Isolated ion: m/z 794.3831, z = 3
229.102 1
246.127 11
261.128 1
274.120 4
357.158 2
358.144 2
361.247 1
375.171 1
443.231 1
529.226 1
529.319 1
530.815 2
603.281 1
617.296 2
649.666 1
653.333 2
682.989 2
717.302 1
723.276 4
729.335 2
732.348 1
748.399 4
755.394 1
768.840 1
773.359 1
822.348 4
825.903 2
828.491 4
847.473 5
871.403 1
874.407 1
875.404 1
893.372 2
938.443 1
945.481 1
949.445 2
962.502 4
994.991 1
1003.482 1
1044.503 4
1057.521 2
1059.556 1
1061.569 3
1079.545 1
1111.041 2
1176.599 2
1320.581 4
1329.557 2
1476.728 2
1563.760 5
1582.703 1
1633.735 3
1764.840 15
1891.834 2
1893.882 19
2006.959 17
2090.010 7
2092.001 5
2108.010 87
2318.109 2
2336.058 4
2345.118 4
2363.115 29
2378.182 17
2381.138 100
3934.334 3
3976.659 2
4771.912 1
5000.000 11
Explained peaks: 361.25: y3; 748.40: y6; 847.47: y7; 962.50: y8; 1061.57: y9; 1176.60: y10; 1476.73: y13; 1563.76: y14; 825.90: y15^2; 1764.84: y16; 1893.88: y17; 2006.96: y18; 2108.01: y19; 1111.04: y20^2; 274.12: b2; 375.17: b3; 617.30: b5; 603.28: b11^2; 1320.58: b12; 1633.74: b15; 529.32: y4-18; 945.48: y8-17; 874.41: y16-17^2; 938.44: y17-18^2; 994.99: y18-18^2; 2090.01: y19-18; 357.16: b3-18; 246.13: a2; 2381.14: precursor
Suggested sequence: C[Carbamidomethyl]ITLENSSGDKDVDVSNWTLK
Posterior probability: 0.99
Could also be: none
Modifications: carbamidomethylation on C1
Precursor error: +2.4 ppm
Intensity explained: 70%
Bond coverage: 14 of 20
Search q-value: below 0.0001
Residues the ladder does not order: G9-K11, S16-W18, T19-K21

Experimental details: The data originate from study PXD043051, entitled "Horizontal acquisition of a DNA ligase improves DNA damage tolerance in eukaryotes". Organism: Adineta vaga. Enzyme: trypsin. Spectra were acquired on timsTOF Pro.